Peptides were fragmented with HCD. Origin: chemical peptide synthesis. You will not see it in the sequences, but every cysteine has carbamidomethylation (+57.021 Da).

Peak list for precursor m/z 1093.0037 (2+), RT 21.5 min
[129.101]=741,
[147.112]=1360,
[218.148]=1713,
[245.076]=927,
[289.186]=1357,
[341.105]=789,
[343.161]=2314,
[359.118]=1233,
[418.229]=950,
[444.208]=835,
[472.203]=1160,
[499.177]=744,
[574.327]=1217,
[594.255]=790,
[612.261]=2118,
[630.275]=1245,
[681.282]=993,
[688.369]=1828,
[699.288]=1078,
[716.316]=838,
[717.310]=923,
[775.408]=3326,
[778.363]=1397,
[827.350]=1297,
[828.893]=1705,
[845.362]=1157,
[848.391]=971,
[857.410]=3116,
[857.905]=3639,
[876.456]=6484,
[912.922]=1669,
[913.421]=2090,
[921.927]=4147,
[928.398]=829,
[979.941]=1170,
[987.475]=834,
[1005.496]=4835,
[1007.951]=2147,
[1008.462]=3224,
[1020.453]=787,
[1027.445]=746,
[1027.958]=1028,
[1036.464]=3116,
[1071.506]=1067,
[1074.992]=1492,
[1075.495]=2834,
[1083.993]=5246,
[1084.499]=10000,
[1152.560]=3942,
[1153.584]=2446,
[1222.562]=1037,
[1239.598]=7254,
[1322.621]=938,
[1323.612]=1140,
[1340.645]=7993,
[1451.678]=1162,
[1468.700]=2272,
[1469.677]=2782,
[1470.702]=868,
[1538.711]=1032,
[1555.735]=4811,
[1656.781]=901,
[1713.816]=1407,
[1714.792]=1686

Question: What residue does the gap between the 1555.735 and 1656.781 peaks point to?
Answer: The residue mass of threonine (T) is 101.048, which matches the gap of 101.046.

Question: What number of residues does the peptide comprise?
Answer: Its length is 21 residues.

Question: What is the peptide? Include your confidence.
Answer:
#1 LGGDEGTSQTSFETSNREAAK, almost certain, 99%

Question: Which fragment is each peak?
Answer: y1-H2O (129.101), y1 (147.112), y2 (218.148), internal DE (245.076), y3 (289.186), b4 (343.161), internal GGDE (359.118), y4 (418.229), a5 (444.208), b5 (472.203), y5 (574.327), b7-H2O (612.261), b7 (630.275), y6 (688.369), b8-H2O (699.288), b8 (717.310), y7 (775.408), y14^2+ (778.363), b9-H2O (827.350), y15^2+ (828.893), b9 (845.362), y16-H2O^2+ (848.391), y16^2+ (857.410), y16^2+ 13C (857.905), y8 (876.456), y17-H2O^2+ (912.922), y17-NH3^2+ (913.421), y17^2+ (921.927), b10-H2O (928.398), y9-H2O (987.475), y9 (1005.496), y19^2+ (1007.951), y20-H2O^2+ (1027.445), y20-NH3^2+ (1027.958), y20^2+ (1036.464), p-H2O^2+ (1083.993), p-NH3^2+ (1084.499), y10 (1152.560), y11-NH3 (1222.562), y11 (1239.598), y12-H2O (1322.621), y12-NH3 (1323.612), y12 (1340.645), y13-NH3 (1451.678), y13 (1468.700), y14-NH3 (1538.711), y14 (1555.735), y15 (1656.781), y16 (1713.816)

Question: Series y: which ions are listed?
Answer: y1, y2, y3, y4, y5, y6, y7, y8, y9, y10, y11, y12, y13, y14, y15, y16, y17, y19 and y20.

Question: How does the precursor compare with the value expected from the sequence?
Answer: The theoretical m/z is 1093.0038, which gives an error of -0.1 ppm.

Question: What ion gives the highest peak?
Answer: The peak at m/z 1084.499 comes from p-NH3^2+, that is, the whole peptide after loss of ammonia.